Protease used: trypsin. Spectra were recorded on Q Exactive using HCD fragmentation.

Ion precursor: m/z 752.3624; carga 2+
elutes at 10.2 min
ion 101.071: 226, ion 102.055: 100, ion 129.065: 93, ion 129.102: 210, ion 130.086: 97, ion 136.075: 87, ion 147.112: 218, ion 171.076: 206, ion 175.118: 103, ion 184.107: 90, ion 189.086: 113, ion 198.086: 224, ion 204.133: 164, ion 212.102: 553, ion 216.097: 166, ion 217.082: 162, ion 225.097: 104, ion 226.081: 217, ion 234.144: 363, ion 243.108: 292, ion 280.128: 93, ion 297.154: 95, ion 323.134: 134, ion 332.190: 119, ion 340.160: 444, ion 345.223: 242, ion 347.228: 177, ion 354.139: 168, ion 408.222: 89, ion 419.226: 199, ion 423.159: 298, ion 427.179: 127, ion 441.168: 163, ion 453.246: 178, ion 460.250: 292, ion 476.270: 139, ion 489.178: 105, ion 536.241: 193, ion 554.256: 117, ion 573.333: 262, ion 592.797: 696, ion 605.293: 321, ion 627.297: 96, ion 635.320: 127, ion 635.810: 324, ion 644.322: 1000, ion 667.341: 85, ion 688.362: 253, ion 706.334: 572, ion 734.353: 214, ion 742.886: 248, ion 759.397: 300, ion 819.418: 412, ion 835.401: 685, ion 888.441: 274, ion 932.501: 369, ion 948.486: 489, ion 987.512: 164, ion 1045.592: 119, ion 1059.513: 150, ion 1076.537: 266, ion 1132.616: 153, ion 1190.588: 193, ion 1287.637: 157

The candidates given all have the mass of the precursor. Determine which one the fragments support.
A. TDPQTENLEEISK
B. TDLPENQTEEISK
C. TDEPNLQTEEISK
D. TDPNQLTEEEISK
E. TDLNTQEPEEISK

Pick D, TDPNQLTEEEISK.

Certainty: 0.99
Marked peaks: 644.32 [y11(2+)], 835.40 [y7], 948.49 [y8], 340.16 [PNQ internal], 234.14 [y2], 635.81 [y11-NH3(2+)], 1076.54 [y9], 101.07 [Imm-Q], 147.11 [y1], 734.35 [y6], 129.10 [y1-H2O], 1190.59 [y10], 453.25 [PNQL internal], 347.23 [y3], 217.08 [b2], 1287.64 [y11], 1059.51 [y9-NH3], 476.27 [y4], 635.32 [y11-H2O(2+)], 189.09 [a2], 489.18 [TEEE internal], 102.06 [Imm-E], 130.09 [y1-NH3]